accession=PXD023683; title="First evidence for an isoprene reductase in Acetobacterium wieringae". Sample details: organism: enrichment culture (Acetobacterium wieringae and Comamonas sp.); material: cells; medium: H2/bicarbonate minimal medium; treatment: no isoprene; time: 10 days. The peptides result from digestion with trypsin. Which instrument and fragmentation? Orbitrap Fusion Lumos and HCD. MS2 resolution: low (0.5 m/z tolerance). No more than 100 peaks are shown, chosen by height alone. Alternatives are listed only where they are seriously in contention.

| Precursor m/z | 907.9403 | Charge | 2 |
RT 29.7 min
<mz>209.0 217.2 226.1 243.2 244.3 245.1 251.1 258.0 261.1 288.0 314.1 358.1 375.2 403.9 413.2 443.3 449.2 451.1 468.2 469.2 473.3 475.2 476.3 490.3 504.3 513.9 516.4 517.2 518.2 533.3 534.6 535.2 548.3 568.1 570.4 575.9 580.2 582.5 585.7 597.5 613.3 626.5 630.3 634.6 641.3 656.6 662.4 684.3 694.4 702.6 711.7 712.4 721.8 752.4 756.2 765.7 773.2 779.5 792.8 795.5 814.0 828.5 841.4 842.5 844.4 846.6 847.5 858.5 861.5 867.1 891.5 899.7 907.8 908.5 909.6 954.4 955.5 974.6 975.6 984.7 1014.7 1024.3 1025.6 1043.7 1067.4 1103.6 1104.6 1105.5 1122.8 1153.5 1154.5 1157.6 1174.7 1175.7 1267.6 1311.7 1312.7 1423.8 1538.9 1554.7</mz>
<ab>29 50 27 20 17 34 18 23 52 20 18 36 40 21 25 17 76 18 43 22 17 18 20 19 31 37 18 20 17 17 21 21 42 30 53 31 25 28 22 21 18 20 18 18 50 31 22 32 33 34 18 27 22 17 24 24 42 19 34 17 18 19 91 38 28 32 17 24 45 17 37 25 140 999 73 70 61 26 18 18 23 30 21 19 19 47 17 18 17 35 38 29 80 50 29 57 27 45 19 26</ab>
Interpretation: MLMQHAELAQNVGMNK, high, 99%
Calculated mass: 1813.8637 Da | Bond coverage: 12 of 15 | Order not shown by the fragments: M1-L2, M3-Q4, N15-K16
Peak labels: [(217.2, "a2"), (243.2, "y2-H2O"), (245.1, "b2"), (261.1, "y2"), (449.2, "y4"), (476.3, "a4"), (504.3, "b4"), (548.3, "y5"), (613.3, "a5"), (634.6, "b11 2+"), (641.3, "b5"), (656.6, "y12 2+"), (662.4, "y6"), (694.4, "b6-H2O"), (712.4, "b6"), (841.4, "b7"), (861.5, "y8"), (954.4, "b8"), (974.6, "y9"), (975.6, "y9 iso1"), (1025.6, "b9"), (1103.6, "y10"), (1104.6, "y10 iso1"), (1153.5, "b10"), (1174.7, "y11"), (1175.7, "y11 iso1"), (1267.6, "b11"), (1311.7, "y12"), (1312.7, "y12 iso1"), (1423.8, "b13"), (1554.7, "b14")]